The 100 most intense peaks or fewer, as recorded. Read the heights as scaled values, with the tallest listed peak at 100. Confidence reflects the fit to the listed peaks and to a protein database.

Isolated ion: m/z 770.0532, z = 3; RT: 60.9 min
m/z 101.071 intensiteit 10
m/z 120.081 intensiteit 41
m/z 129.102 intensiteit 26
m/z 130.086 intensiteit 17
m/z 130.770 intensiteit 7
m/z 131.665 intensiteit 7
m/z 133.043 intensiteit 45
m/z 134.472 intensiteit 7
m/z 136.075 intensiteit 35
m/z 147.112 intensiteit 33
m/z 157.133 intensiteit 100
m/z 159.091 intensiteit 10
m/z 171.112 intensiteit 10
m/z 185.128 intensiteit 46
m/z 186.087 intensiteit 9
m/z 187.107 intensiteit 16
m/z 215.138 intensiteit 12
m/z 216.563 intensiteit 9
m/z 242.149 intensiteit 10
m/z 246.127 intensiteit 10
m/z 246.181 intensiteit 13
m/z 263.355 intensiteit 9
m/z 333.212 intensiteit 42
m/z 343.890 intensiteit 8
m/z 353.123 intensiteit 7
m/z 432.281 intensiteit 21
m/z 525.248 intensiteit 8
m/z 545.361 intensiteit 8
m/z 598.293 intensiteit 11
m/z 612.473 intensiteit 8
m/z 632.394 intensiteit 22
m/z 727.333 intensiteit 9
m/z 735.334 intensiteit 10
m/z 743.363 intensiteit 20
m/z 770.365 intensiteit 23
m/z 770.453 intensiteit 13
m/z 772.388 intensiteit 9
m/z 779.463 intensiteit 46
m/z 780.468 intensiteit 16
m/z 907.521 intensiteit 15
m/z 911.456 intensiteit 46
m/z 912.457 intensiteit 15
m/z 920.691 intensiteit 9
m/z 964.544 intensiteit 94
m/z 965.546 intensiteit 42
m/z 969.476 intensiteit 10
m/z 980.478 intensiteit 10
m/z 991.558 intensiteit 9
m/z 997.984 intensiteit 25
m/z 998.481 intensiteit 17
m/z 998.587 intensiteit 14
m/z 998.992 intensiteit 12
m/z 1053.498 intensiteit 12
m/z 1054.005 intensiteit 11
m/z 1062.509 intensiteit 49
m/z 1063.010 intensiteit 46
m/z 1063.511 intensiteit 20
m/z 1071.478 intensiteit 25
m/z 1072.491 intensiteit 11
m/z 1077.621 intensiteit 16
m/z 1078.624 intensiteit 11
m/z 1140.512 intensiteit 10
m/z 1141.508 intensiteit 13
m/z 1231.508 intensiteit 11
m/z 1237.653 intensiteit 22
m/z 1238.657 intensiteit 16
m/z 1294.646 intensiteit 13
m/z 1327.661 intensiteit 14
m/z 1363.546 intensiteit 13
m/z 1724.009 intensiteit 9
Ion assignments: Q immonium = 101.071, F immonium = 120.081, y1-H2O+ = 129.102, y1-NH3+ = 130.086, C(cam) immonium = 133.043, y1+ = 147.112, a2+ = 157.133, int(LG) = 171.112, b2+ = 185.128, int(GQ) = 186.087, int(VS) = 187.107, y2+ = 246.181, y3+ = 333.212, y4+ = 432.281, y5+ = 545.361, y6+ = 632.394, b7+ = 743.363, y7+ = 779.463, y7+ iso1 = 780.468, y8+ = 907.521, b9+ = 911.456, b9+ iso1 = 912.457, y9+ = 964.544, y9+ iso1 = 965.546, y17++ = 969.476, y18++ = 997.984, y18++ iso1 = 998.481, y19-H2O++ = 1053.498, y19-H2O++ iso1 = 1054.005, y19++ = 1062.509, y19++ iso1 = 1063.010, y19++ iso2 = 1063.511, b10+ = 1071.478, b10+ iso1 = 1072.491, y10+ = 1077.621, y10+ iso1 = 1078.624, b11+ = 1231.508, y11+ = 1237.653, y11+ iso1 = 1238.657
Candidate sequences:
1. ALEGTRDPAC[+57.0215]C[+57.0215]LGQFSLVSVK	99%
Calculated mass: 2307.1351 Da; Error: +1.1 ppm; Bonds covered: 16 of 20; Protein: Vacuolar protein sorting-associated protein 13A-like (LOC116294988, A0A6P8HSY8); Location: 1448-1468; Neutral mass: 2307.138 Da; Order taken from the database: A1-L2, T5-D7, P8-A9

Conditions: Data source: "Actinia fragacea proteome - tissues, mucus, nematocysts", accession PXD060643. The material is from Actinia fragacea. Proteome survey of the sea anemone Actinia fragacea, comparing the venomous nematocyst extract with four tissues (acrorhagi, tentacles, mesenteric filaments, column) and mucus secretion. Nematocysts were isolated from pooled tentacles of specimen batches, and tissues and mucus were dissected from three specimens, to catalogue toxins, antimicrobial peptides and other bioactive proteins. Conditions of this sample: material: nematocysts; extract: SDT buffer protein extract, trypsin digest. The sample was digested using trypsin. Analysis was carried out on Q Exactive HF.